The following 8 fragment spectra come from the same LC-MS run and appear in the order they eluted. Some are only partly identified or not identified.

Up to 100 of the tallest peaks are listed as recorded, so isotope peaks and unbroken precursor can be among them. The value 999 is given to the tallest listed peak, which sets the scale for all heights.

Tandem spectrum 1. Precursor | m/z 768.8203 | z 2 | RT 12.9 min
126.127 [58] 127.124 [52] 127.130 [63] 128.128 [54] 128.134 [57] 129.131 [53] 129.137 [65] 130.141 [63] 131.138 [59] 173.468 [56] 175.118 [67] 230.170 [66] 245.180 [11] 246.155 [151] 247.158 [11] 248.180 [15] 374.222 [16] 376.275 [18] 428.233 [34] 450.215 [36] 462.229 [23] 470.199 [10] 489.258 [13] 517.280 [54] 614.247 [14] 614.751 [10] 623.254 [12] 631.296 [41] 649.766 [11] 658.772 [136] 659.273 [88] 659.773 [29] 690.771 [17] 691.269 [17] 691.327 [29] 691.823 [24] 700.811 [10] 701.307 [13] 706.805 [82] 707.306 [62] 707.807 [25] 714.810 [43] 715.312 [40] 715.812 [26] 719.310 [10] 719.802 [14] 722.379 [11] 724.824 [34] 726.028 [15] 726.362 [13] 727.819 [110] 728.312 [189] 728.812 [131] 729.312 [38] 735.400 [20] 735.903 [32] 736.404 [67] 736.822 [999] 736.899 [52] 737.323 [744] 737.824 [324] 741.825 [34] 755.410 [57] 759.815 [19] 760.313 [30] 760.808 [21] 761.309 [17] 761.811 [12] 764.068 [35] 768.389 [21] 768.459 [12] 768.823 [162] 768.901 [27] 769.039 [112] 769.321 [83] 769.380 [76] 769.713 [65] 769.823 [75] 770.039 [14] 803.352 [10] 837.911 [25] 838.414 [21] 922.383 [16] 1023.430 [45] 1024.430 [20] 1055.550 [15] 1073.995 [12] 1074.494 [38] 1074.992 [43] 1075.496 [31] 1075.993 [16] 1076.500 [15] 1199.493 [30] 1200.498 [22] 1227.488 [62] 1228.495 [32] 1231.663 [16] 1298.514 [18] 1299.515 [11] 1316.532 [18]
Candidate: (tmt)-M(ox)DTC(cam)NWSEAR with a sodium ion in place of a proton (+21.982 Da); the site is not settled - possible, 40%; or something unlisted - possible, 60%
Annotation: 126.127 -> tag reporter; 127.124 -> tag reporter; 127.130 -> tag reporter; 128.128 -> tag reporter; 128.134 -> tag reporter; 129.131 -> tag reporter; 129.137 -> tag reporter; 130.141 -> tag reporter; 131.138 -> tag reporter; 175.118 -> y1; 230.170 -> cleaved tag; 246.155 -> y2; 247.158 -> y2 isotope; 450.215 -> b2-64; 462.229 -> y4; 736.822 -> precursor-64^2; 737.323 -> precursor-64^2 isotope; 737.824 -> precursor-64^2 2nd isotope; 759.815 -> precursor-18^2; 760.313 -> precursor-17^2; 760.808 -> precursor-17^2 isotope; 761.309 -> precursor-17^2 2nd isotope; 761.811 -> precursor-17^2 3rd isotope; 768.823 -> precursor^2; 769.321 -> precursor^2 isotope; 769.823 -> precursor^2 2nd isotope; 922.383 -> y7; 1023.430 -> y8; 1024.430 -> y8 isotope; 1227.488 -> b8-64; 1228.495 -> b8-64 isotope

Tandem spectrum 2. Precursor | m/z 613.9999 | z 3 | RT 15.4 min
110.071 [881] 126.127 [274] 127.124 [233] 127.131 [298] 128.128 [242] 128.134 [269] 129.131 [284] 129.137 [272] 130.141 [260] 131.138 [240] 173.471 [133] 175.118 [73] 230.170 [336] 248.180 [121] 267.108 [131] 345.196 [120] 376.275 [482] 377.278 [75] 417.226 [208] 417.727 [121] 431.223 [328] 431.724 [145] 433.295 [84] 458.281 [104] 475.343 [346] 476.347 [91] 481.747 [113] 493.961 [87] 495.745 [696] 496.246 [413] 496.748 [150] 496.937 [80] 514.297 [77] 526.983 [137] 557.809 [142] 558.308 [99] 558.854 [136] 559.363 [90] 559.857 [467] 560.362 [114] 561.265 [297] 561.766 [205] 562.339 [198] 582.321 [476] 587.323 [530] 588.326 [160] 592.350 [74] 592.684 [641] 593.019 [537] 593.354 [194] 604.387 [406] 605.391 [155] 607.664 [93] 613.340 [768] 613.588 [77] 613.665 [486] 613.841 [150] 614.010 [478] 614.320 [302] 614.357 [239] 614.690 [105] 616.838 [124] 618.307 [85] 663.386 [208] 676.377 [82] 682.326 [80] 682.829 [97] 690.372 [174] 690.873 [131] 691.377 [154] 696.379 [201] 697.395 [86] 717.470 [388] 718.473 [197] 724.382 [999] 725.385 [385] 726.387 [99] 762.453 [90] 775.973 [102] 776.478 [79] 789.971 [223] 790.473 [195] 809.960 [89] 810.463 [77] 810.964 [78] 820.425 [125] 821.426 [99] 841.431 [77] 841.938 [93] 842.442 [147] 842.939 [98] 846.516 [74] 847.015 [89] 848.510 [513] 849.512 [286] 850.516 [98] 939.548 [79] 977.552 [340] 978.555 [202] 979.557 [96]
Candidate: (tmt)-DIEHHEMLEVK(tmt) via the M+2 peak - confident, 99%
Annotation: 110.071 -> imm(H); 126.127 -> tag reporter; 127.124 -> tag reporter; 127.131 -> tag reporter; 128.128 -> tag reporter; 128.134 -> tag reporter; 129.131 -> tag reporter; 129.137 -> tag reporter; 130.141 -> tag reporter; 131.138 -> tag reporter; 230.170 -> cleaved tag; 267.108 -> internal EH; 345.196 -> b1; 376.275 -> y1; 377.278 -> y1 isotope; 431.223 -> b5^2; 431.724 -> b5^2 isotope; 458.281 -> b2; 475.343 -> y2; 476.347 -> y2 isotope; 495.745 -> b6^2; 496.246 -> b6^2 isotope; 496.748 -> b6^2 2nd isotope; 557.809 -> y7^2; 558.308 -> y7^2 isotope; 561.265 -> b7^2; 561.766 -> b7^2 isotope; 587.323 -> b3; 588.326 -> b3 isotope; 604.387 -> y3; 605.391 -> y3 isotope; 607.664 -> precursor-17^3; 682.326 -> b9^2; 682.829 -> b9^2 isotope; 717.470 -> y4; 718.473 -> y4 isotope; 724.382 -> b4; 725.385 -> b4 isotope; 726.387 -> b4 2nd isotope; 848.510 -> y5; 849.512 -> y5 isotope; 850.516 -> y5 2nd isotope; 977.552 -> y6; 978.555 -> y6 isotope; 979.557 -> y6 2nd isotope

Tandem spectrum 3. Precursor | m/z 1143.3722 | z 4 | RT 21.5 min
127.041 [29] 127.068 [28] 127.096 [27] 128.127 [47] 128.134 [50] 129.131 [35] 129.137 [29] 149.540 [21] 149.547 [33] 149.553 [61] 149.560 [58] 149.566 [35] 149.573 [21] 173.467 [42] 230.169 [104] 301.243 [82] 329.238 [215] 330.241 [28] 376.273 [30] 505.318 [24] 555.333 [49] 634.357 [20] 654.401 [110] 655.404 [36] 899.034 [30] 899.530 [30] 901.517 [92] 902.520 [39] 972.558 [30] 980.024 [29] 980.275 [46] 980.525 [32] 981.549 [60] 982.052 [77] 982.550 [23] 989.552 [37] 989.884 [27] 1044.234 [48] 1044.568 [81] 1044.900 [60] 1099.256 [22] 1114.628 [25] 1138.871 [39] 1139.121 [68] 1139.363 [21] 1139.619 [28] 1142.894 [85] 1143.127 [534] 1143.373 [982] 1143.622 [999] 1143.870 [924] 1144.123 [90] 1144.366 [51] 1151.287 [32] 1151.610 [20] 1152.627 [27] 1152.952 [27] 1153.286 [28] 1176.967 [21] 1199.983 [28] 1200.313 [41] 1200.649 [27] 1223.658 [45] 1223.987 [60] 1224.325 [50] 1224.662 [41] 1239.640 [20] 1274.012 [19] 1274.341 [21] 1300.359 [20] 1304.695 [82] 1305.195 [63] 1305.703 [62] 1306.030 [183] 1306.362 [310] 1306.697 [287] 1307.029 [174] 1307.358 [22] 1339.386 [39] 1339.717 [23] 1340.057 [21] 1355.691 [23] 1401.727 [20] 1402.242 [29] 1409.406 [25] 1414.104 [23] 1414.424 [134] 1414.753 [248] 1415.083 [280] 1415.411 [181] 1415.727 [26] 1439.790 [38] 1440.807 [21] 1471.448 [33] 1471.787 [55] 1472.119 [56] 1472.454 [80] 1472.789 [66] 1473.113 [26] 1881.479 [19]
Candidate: (tmt)-VPEVPPAAEGVAEEK(tmt)PAEQAGEEK(tmt)PVEAAAPAVEEK(tmt) via the M+1 peak - confident, 99%
Annotation: 128.127 -> tag reporter; 128.134 -> tag reporter; 129.131 -> tag reporter; 129.137 -> tag reporter; 230.169 -> cleaved tag; 301.243 -> a1; 329.238 -> b1; 330.241 -> b1 isotope; 376.273 -> y1; 505.318 -> y2; 555.333 -> b3; 634.357 -> y3; 654.401 -> b4; 655.404 -> b4 isotope; 899.034 -> y13^2; 899.530 -> y13^2 isotope; 901.517 -> y6; 902.520 -> y6 isotope; 972.558 -> y7; 981.549 -> b15^2; 982.052 -> b15^2 isotope; 982.550 -> b15^2 2nd isotope; 1044.234 -> b24^3; 1044.568 -> b24^3 isotope; 1044.900 -> b24^3 2nd isotope; 1114.628 -> y9; 1138.871 -> precursor-17^4; 1139.121 -> precursor-17^4 isotope; 1139.363 -> precursor-17^4 2nd isotope; 1139.619 -> precursor-17^4 3rd isotope; 1143.127 -> precursor^4; 1143.373 -> precursor^4 isotope; 1143.622 -> precursor^4 2nd isotope; 1143.870 -> precursor^4 3rd isotope; 1152.627 -> b27^3; 1152.952 -> b27^3 isotope; 1153.286 -> b27^3 2nd isotope; 1199.983 -> b29^3; 1200.313 -> b29^3 isotope; 1200.649 -> b29^3 2nd isotope; 1223.658 -> b30^3; 1223.987 -> b30^3 isotope; 1224.325 -> b30^3 2nd isotope; 1224.662 -> b30^3 3rd isotope; 1304.695 -> y21^2; 1305.195 -> y21^2 isotope; 1305.703 -> y21^2 2nd isotope; 1306.030 -> y32^3; 1306.362 -> y32^3 isotope; 1306.697 -> y32^3 2nd isotope; 1307.029 -> y32^3 3rd isotope; 1414.424 -> y35^3; 1414.753 -> y35^3 isotope; 1415.083 -> y35^3 2nd isotope; 1415.411 -> y35^3 3rd isotope; 1439.790 -> y12

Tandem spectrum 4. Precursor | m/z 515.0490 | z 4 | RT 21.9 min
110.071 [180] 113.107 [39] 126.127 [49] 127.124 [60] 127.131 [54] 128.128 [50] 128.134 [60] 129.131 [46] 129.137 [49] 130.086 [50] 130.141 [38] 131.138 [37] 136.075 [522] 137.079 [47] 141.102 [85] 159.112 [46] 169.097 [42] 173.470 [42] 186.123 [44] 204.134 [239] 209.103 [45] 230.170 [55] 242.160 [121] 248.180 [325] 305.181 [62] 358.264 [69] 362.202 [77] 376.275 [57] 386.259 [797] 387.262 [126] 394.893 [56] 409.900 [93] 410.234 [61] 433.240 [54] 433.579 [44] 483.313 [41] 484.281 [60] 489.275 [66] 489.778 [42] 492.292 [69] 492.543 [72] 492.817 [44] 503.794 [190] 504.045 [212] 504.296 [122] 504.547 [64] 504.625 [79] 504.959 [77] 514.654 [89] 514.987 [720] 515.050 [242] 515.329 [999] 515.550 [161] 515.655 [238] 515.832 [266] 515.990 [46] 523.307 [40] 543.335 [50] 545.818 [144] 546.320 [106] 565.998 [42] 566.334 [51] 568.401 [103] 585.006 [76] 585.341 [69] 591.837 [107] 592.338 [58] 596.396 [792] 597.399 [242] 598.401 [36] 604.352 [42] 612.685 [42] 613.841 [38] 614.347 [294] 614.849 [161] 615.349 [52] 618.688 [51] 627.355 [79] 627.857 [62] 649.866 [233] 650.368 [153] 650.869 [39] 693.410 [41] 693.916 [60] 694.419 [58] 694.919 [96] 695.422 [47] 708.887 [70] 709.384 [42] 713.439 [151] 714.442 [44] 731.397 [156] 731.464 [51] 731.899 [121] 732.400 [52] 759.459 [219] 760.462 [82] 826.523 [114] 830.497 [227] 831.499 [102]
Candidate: (tmt)-GVPLYAHISD(cam)LAGTK(tmt) - likely, 65%; or something unlisted - unlikely, 35%
Annotation: 110.071 -> imm(H); 126.127 -> tag reporter; 127.124 -> tag reporter; 127.131 -> tag reporter; 128.128 -> tag reporter; 128.134 -> tag reporter; 129.131 -> tag reporter; 129.137 -> tag reporter; 130.141 -> tag reporter; 131.138 -> tag reporter; 136.075 -> imm(Y); 137.079 -> imm(Y) isotope; 209.103 -> internal AH; 230.170 -> cleaved tag; 358.264 -> a2; 376.275 -> y1; 386.259 -> b2; 387.262 -> b2 isotope; 409.900 -> y9^3; 410.234 -> y9^3 isotope; 483.313 -> b3; 484.281 -> b7^2; 489.275 -> y7^2; 489.778 -> y7^2 isotope; 515.050 -> precursor^4; 545.818 -> y8^2; 546.320 -> y8^2 isotope; 568.401 -> a4; 596.396 -> b4; 597.399 -> b4 isotope; 598.401 -> b4 2nd isotope; 614.347 -> y9^2; 614.849 -> y9^2 isotope; 615.349 -> y9^2 2nd isotope; 649.866 -> y10^2; 650.368 -> y10^2 isotope; 650.869 -> y10^2 2nd isotope; 731.397 -> y11^2; 731.464 -> a5; 731.899 -> y11^2 isotope; 732.400 -> y11^2 2nd isotope; 759.459 -> b5; 760.462 -> b5 isotope; 830.497 -> b6; 831.499 -> b6 isotope

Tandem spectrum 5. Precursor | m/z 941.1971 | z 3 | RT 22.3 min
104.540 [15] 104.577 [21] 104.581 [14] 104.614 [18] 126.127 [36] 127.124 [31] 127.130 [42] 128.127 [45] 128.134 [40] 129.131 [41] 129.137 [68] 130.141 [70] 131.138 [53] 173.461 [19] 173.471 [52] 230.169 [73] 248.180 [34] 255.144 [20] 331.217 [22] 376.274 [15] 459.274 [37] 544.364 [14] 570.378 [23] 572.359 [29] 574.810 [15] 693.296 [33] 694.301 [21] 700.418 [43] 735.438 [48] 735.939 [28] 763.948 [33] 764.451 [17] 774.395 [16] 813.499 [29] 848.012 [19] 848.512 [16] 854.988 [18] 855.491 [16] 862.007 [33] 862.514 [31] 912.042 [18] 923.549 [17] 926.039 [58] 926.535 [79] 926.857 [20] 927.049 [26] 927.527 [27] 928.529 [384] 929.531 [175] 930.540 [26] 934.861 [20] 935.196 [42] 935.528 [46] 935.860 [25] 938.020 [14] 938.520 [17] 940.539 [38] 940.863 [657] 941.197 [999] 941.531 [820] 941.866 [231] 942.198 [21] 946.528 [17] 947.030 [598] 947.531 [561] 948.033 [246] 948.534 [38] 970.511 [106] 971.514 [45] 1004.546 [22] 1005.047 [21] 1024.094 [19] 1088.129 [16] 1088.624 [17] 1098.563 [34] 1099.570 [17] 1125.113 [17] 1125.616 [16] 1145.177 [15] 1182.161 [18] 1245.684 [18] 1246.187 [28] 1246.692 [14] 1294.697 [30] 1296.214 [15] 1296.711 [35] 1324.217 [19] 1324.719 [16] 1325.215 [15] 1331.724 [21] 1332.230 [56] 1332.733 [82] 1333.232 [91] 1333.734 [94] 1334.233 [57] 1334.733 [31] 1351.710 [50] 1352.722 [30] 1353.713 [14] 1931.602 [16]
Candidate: (tmt)-TGALQLDPSK(tmt)GPVQPVQITC(cam)PR via the M+1 peak - confident, 99%
Annotation: 126.127 -> tag reporter; 127.124 -> tag reporter; 127.130 -> tag reporter; 128.127 -> tag reporter; 128.134 -> tag reporter; 129.131 -> tag reporter; 129.137 -> tag reporter; 130.141 -> tag reporter; 131.138 -> tag reporter; 230.169 -> cleaved tag; 255.144 -> y2-17; 331.217 -> b1; 459.274 -> b3; 544.364 -> a4; 572.359 -> b4; 700.418 -> b5; 735.438 -> b10^2; 735.939 -> b10^2 isotope; 763.948 -> b11^2; 764.451 -> b11^2 isotope; 774.395 -> y6; 813.499 -> b6; 854.988 -> y13^2; 855.491 -> y13^2 isotope; 862.007 -> b13^2; 862.514 -> b13^2 isotope; 926.039 -> b14^2; 926.535 -> b14^2 isotope; 928.529 -> b7; 929.531 -> b7 isotope; 930.540 -> b7 2nd isotope; 934.861 -> precursor-18^3; 935.196 -> precursor-18^3 isotope; 935.528 -> precursor-18^3 2nd isotope; 935.860 -> precursor-18^3 3rd isotope; 938.020 -> y15-18^2; 938.520 -> y15-18^2 isotope; 940.863 -> precursor^3; 941.197 -> precursor^3 isotope; 941.531 -> precursor^3 2nd isotope; 941.866 -> precursor^3 3rd isotope; 947.030 -> y15^2; 947.531 -> y15^2 isotope; 948.033 -> y15^2 2nd isotope; 948.534 -> y15^2 3rd isotope; 970.511 -> y8; 971.514 -> y8 isotope; 1004.546 -> y16^2; 1005.047 -> y16^2 isotope; 1024.094 -> b16^2; 1088.129 -> b17^2; 1088.624 -> b17^2 isotope; 1098.563 -> y9; 1099.570 -> y9 isotope; 1125.113 -> y18^2; 1125.616 -> y18^2 isotope; 1245.684 -> y21^2; 1246.187 -> y21^2 isotope; 1246.692 -> y21^2 2nd isotope; 1294.697 -> y11; 1351.710 -> y12; 1352.722 -> y12 isotope

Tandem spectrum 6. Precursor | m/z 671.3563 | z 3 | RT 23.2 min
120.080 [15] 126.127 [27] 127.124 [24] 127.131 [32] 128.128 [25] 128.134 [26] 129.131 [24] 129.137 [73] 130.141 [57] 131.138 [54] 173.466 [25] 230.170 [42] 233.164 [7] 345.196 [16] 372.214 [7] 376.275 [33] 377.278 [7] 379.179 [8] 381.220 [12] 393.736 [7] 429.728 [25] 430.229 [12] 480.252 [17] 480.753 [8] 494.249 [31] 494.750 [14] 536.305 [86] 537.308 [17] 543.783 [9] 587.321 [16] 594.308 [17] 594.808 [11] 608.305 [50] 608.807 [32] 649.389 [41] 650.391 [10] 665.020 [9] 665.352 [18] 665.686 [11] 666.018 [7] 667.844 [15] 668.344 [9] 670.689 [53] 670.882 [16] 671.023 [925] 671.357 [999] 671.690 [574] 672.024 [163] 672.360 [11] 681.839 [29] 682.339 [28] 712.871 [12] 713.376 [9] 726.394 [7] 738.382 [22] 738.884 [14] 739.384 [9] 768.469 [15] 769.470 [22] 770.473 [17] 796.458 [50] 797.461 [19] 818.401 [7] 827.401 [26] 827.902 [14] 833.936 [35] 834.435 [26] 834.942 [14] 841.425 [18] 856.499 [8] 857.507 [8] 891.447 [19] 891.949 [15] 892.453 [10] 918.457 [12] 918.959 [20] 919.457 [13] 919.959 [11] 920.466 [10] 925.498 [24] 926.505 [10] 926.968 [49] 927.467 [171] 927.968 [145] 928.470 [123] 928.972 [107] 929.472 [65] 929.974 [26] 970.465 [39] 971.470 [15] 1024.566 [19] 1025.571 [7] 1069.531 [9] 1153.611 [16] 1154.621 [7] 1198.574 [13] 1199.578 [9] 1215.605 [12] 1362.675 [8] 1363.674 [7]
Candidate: (tmt)-DIERDEVEFIC(cam)K(tmt) via the M+1 peak - confident, 99%
Annotation: 120.080 -> imm(F); 126.127 -> tag reporter; 127.124 -> tag reporter; 127.131 -> tag reporter; 128.128 -> tag reporter; 128.134 -> tag reporter; 129.131 -> tag reporter; 129.137 -> tag reporter; 130.141 -> tag reporter; 131.138 -> tag reporter; 230.170 -> cleaved tag; 345.196 -> b1; 372.214 -> b4^2; 376.275 -> y1; 377.278 -> y1 isotope; 429.728 -> b5^2; 430.229 -> b5^2 isotope; 494.249 -> b6^2; 494.750 -> b6^2 isotope; 536.305 -> y2; 537.308 -> y2 isotope; 543.783 -> b7^2; 587.321 -> b3; 608.305 -> b8^2; 608.807 -> b8^2 isotope; 649.389 -> y3; 650.391 -> y3 isotope; 665.020 -> precursor-18^3; 665.352 -> precursor-17^3; 665.686 -> precursor-17^3 isotope; 666.018 -> precursor-17^3 2nd isotope; 671.023 -> precursor^3; 671.357 -> precursor^3 isotope; 671.690 -> precursor^3 2nd isotope; 672.024 -> precursor^3 3rd isotope; 681.839 -> b9^2; 682.339 -> b9^2 isotope; 712.871 -> y9^2; 713.376 -> y9^2 isotope; 726.394 -> b4-17; 738.382 -> b10^2; 738.884 -> b10^2 isotope; 739.384 -> b10^2 2nd isotope; 796.458 -> y4; 797.461 -> y4 isotope; 818.401 -> b11^2; 833.936 -> y11^2; 834.435 -> y11^2 isotope; 834.942 -> y11^2 2nd isotope; 841.425 -> b5-17; 925.498 -> y5; 926.505 -> y5 isotope; 970.465 -> b6-17; 971.470 -> b6-17 isotope; 1024.566 -> y6; 1025.571 -> y6 isotope; 1069.531 -> b7-17; 1153.611 -> y7; 1154.621 -> y7 isotope; 1198.574 -> b8-17; 1199.578 -> b8-17 isotope; 1215.605 -> b8; 1362.675 -> b9; 1363.674 -> b9 isotope

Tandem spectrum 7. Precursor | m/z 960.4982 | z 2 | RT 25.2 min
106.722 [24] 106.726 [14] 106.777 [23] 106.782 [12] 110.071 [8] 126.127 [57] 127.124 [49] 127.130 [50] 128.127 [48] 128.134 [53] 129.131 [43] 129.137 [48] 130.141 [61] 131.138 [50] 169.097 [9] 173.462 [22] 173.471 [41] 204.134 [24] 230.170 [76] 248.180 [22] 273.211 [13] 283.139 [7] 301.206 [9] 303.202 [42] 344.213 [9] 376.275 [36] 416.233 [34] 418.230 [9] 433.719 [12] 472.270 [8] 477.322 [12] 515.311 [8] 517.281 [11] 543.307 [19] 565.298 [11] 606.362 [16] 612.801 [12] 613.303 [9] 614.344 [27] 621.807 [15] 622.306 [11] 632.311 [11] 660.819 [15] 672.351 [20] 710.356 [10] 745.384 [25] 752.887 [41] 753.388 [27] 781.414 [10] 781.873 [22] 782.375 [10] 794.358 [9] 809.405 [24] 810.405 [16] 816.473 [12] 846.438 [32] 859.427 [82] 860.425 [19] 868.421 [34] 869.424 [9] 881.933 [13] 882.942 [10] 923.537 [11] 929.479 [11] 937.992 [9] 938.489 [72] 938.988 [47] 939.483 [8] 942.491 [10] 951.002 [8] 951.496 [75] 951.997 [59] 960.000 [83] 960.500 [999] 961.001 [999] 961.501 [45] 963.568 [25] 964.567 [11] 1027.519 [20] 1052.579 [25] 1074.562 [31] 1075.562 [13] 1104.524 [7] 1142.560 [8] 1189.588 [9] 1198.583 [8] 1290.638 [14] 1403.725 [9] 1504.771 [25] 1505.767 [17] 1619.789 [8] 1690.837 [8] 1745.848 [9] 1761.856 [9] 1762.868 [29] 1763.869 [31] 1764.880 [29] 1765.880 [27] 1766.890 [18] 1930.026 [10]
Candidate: (tmt)-ADTLTDEEVTAFK(tmt) + a sodium ion in place of a proton (+21.982 Da) (site open) - probable, 90%
Annotation: 126.127 -> tag reporter; 127.124 -> tag reporter; 127.130 -> tag reporter; 128.127 -> tag reporter; 128.134 -> tag reporter; 129.131 -> tag reporter; 129.137 -> tag reporter; 130.141 -> tag reporter; 131.138 -> tag reporter; 230.170 -> cleaved tag; 273.211 -> a1; 301.206 -> b1; 376.275 -> y1; 416.233 -> b2; 517.281 -> b3; 752.887 -> y11^2; 753.388 -> y11^2 isotope; 846.438 -> b6; 923.537 -> y6; 951.496 -> precursor-18^2; 951.997 -> precursor-18^2 isotope; 960.500 -> precursor^2; 961.001 -> precursor^2 isotope; 961.501 -> precursor^2 2nd isotope; 1074.562 -> y7; 1075.562 -> y7 isotope; 1189.588 -> y8; 1290.638 -> y9; 1403.725 -> y10; 1504.771 -> y11; 1505.767 -> y11 isotope; 1619.789 -> y12

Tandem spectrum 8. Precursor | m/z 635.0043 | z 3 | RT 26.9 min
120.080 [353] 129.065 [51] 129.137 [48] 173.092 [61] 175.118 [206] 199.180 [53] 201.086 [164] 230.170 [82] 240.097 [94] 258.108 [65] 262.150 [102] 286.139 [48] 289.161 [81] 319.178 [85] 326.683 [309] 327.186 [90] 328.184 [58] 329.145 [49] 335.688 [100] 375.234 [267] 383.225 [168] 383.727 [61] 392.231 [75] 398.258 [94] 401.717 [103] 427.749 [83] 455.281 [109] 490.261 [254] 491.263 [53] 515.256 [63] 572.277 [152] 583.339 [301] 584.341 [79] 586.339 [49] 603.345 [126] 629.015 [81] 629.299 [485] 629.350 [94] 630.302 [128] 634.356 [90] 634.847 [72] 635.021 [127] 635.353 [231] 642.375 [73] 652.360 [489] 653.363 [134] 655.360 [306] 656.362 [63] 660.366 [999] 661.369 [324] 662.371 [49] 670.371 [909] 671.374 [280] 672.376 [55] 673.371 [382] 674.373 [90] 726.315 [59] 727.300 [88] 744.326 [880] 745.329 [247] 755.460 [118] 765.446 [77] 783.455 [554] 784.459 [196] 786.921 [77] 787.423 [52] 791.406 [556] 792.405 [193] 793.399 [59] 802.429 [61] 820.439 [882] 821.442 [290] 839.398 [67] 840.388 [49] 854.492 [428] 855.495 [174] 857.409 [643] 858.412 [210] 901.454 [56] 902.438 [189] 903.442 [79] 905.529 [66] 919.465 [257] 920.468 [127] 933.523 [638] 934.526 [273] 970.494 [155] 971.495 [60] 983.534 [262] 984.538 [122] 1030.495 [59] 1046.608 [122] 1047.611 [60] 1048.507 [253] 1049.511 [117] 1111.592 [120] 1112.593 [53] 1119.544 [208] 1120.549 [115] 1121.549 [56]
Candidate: (tmt)-PAGQSLAEQMGIDISR via the M+1 peak - confident, 99%
Annotation: 129.065 -> internal AG; 129.137 -> tag reporter; 173.092 -> internal AE-28; 175.118 -> y1; 201.086 -> internal AE; 230.170 -> cleaved tag; 240.097 -> internal EQ-18; 258.108 -> internal EQ; 262.150 -> y2; 286.139 -> internal GID; 329.145 -> internal AEQ; 375.234 -> y3; 398.258 -> b2; 455.281 -> b3; 490.261 -> y4; 491.263 -> y4 isotope; 583.339 -> b4; 584.341 -> b4 isotope; 603.345 -> y5; 642.375 -> a5; 652.360 -> b5-18; 653.363 -> b5-18 isotope; 660.366 -> y6; 661.369 -> y6 isotope; 662.371 -> y6 2nd isotope; 670.371 -> b5; 671.374 -> b5 isotope; 672.376 -> b5 2nd isotope; 755.460 -> a6; 765.446 -> b6-18; 783.455 -> b6; 784.459 -> b6 isotope; 791.406 -> y7; 792.405 -> y7 isotope; 854.492 -> b7; 855.495 -> b7 isotope; 901.454 -> y8-18; 902.438 -> y8-17; 903.442 -> y8-17 isotope; 919.465 -> y8; 920.468 -> y8 isotope; 983.534 -> b8; 984.538 -> b8 isotope; 1030.495 -> y9-18; 1048.507 -> y9; 1049.511 -> y9 isotope; 1111.592 -> b9; 1112.593 -> b9 isotope; 1119.544 -> y10; 1120.549 -> y10 isotope; 1121.549 -> y10 2nd isotope

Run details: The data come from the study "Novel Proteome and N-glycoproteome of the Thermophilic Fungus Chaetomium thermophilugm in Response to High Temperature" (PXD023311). Taxonomy: Thermochaetoides thermophila. Recorded for this sample: strain: CGMCC 3.17990; material: mycelium; medium: CCM medium; time: 3 days growth; temperature: 30, 50 and 55 °C mixed in one TMT set; fraction: 5. Protein cleavage by trypsin. The peptide ions were fragmented by HCD; the mass spectrometer was Q Exactive Plus.